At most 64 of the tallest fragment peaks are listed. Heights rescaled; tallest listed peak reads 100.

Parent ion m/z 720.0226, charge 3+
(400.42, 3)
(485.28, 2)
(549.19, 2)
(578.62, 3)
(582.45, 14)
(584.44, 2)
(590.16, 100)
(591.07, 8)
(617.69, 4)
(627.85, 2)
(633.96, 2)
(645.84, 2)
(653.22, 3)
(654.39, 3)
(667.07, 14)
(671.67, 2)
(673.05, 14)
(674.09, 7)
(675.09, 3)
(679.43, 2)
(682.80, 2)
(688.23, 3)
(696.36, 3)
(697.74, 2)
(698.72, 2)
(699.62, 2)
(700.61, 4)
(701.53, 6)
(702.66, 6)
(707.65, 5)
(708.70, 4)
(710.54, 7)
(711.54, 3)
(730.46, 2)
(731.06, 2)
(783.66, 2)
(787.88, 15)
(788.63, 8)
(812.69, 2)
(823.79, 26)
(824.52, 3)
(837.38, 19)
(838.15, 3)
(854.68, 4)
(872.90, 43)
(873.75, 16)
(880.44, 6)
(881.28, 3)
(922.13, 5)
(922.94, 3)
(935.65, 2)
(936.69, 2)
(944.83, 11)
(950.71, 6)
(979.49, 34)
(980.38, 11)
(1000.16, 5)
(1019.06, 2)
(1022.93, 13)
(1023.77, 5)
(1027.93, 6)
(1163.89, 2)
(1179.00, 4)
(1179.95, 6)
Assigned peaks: 730.46 = y_13++ | 787.88 = y_14++ +D | 673.05 = y_18+++ | 584.44 = b_6+ | 582.45 = y_5-H2O+ | 823.79 = y_15++ or b_16++ | 944.83 = y_17++ or b_18++
Proposed peptides:
* AAQEIADIIN(+0.98)GHINPSKDNH (confidence 55%)
* AAQEIADIINGHINPSKDN(+0.98)H (confidence 5%)
Too few site-determining ions to place the modification firmly.
Precursor neutral mass: 2157.046 Da

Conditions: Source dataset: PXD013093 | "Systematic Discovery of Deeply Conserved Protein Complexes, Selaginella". Sample origin: Selaginella moellendorffii. Proteins were digested with trypsin. MS/MS acquired on Orbitrap Fusion Lumos. The fragment scans are low resolution (about ±0.5 m/z).